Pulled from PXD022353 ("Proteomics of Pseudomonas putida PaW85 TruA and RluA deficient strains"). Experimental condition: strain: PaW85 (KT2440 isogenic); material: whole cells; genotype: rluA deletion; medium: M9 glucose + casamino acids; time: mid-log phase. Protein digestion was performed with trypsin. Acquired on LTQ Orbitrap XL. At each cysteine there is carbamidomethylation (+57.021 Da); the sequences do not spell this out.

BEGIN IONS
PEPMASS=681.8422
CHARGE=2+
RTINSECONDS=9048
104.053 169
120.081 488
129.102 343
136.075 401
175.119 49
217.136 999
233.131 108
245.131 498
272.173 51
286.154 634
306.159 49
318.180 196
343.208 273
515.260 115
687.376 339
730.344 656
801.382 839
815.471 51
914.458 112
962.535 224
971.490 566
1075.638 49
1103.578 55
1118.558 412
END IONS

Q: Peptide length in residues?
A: 13 residues in total.

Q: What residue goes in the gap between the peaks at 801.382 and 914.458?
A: Taking the difference yields 113.076, in agreement with leucine or isoleucine (L/I), residue mass 113.084.

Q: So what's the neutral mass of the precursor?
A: M = (m/z − 1.00728) × 2 = 1361.670 Da.

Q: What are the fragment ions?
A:
ion	m/z
Imm-M	104.05
Imm-F	120.08
y1	175.12
a2	217.14
b2	245.13
y2	272.17
internal-LFG	318.18
y3	343.21
y5	515.26
y7	730.34
y8	801.38
y9	914.46
y10	971.49
y11	1118.56

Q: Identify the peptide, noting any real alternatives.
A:
- MLFGLASQGDAPR 99%

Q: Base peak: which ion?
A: m/z 217.136 represents a2, namely the first 2 residues (ML), charge 1+, minus CO.